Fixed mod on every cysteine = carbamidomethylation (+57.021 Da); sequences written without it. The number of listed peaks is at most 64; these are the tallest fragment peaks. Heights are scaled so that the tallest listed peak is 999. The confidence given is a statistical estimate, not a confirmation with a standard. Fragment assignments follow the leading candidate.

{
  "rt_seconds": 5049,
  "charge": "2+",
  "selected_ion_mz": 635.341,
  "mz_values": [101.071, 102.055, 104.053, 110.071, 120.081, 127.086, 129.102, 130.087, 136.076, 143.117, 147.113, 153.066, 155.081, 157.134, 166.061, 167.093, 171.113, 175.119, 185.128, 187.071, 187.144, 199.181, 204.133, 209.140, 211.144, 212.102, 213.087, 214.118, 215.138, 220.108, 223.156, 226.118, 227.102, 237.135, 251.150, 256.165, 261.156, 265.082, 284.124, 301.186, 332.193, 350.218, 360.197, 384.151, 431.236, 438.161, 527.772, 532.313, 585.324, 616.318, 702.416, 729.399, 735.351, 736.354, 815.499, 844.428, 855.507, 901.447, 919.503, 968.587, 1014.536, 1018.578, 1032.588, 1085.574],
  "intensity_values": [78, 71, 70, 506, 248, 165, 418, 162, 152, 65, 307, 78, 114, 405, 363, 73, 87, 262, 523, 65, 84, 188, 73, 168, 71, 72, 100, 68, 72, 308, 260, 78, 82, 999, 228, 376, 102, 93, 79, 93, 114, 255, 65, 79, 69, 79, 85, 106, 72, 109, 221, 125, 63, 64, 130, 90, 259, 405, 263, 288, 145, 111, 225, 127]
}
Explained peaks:
127.09,a2+
129.10,y1-H2O+
130.09,y1-NH3+
147.11,y1+
155.08,b2+
204.13,y2+
261.16,y3+
332.19,y4+
384.15,b4+
438.16,b5-NH3+
532.31,y6+
702.42,y8+
815.50,y9+
Peptide candidates: {"GPNDALGISIAGGK": 0.90}
Modifications: none
Cleavages seen: 9 of 13
From protein: PATJ crumbs cell polarity complex component (PATJ, A0A674HCQ6)
Residues: 1614-1627
Protein's organism: Taeniopygia guttata
Neutral mass: 1268.667 Da
Likely also present: ALALGDLNAAGQR (2+), giving y1+ 175.12, b2+ 185.13, b3+ 256.17, y3+ 360.20, y4+ 431.24, y6+ 616.32, y7+ 729.40, y8+ 844.43, y9+ 901.45, y10+ 1014.54, y11+ 1085.57

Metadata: Sample: Taeniopygia guttata. Sample details: run type: fraction series; extract: RIPA buffer protein extract, SDS-PAGE in-gel tryptic digest. Protease used: trypsin. Acquisition: HCD on Q Exactive.